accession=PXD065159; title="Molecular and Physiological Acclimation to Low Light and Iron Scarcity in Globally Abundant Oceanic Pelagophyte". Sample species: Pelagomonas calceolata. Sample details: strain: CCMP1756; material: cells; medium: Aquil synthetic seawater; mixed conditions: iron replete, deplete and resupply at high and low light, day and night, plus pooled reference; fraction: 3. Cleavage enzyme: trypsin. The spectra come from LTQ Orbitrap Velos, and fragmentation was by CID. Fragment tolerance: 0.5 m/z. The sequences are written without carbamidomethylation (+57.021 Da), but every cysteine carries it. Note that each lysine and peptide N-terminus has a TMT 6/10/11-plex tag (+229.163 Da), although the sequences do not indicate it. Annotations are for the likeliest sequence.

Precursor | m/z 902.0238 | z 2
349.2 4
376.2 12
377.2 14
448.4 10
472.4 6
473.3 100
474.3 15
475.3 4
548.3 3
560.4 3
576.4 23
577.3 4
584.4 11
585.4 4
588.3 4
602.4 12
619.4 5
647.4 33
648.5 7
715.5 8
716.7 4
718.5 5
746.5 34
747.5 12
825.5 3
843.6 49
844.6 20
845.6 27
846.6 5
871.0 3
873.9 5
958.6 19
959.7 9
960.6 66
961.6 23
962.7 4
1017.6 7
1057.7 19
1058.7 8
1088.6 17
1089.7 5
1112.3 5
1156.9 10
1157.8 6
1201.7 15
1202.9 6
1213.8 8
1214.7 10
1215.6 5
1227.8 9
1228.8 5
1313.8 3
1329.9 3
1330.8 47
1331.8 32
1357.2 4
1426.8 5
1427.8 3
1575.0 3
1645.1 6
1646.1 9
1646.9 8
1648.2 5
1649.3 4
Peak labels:
- y1, 376.2
- y2, 473.3
- y3, 602.4
- y4, 715.5
- y6, 843.6
- y7, 958.6
- y8, 1057.7
- y10, 1227.8
- y12, 1426.8
- b1, 377.2
- b2, 448.4
- b3, 576.4
- b4, 647.4
- b5, 746.5
- b6, 845.6
- b7, 960.6
- b8, 1017.6
- b9, 1088.6
- b10, 1201.7
- b11, 1330.8
- b12, 1427.8
- y3-H2O, 584.4
- y6-H2O, 825.5
- b11-NH3, 1313.8
- a1, 349.2
- a3, 548.3
- a4, 619.4
- a5, 718.5
- y2 isotope, 474.3
- b3 isotope, 577.3
- b4 isotope, 648.5
- y4 isotope, 716.7
- b5 isotope, 747.5
- y6 isotope, 844.6
- b6 isotope, 846.6
- y7 isotope, 959.7
- b7 isotope, 961.6
- y8 isotope, 1058.7
- b9 isotope, 1089.7
- b10 isotope, 1202.9
- y10 isotope, 1228.8
- b11 isotope, 1331.8
Proposed sequence: FAQAVVDGALEPK
How sure: confident
Modifications: only the fixed ones; Molecular formula: C77[13C]8H137N17[15N]2O23; Backbone bonds with an ion: 12 of 12; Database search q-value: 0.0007